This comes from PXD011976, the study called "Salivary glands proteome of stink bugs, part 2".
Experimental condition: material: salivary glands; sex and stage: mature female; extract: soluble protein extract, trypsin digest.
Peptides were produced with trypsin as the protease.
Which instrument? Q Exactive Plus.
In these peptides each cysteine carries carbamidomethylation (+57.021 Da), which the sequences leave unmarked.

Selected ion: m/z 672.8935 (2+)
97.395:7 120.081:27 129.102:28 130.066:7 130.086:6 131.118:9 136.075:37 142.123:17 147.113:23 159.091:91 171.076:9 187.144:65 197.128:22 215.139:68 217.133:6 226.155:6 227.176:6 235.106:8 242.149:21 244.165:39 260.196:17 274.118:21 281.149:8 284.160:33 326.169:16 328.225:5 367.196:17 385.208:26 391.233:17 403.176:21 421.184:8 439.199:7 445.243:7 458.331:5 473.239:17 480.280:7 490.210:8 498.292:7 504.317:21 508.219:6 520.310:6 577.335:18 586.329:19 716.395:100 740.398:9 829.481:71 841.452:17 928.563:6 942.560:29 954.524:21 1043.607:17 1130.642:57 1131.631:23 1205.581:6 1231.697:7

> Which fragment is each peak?
y1 (147.113), y2 (244.165), y3 (391.233), y4 (504.317), y6 (716.395), y7 (829.481), y8 (942.560), y9 (1043.607), y10 (1130.642), y11 (1231.697), b2 (215.139), y1-H2O (129.102), y1-NH3 (130.086), y2-H2O (226.155), b2-H2O (197.128), b3-H2O (284.160), b4-H2O (385.208), b5-H2O (498.292), a2 (187.144), int. IL (227.176), int. LPD (326.169), int. PDLF (473.239), imm. F (120.081)

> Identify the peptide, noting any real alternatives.
ITSTILPDLFPK 99%

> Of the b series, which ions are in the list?
b2.

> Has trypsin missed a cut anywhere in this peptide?
Count: 0.

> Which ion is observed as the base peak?
The annotation at m/z 716.395 is y6, which stands for the last 6 residues (PDLFPK), charge 1+.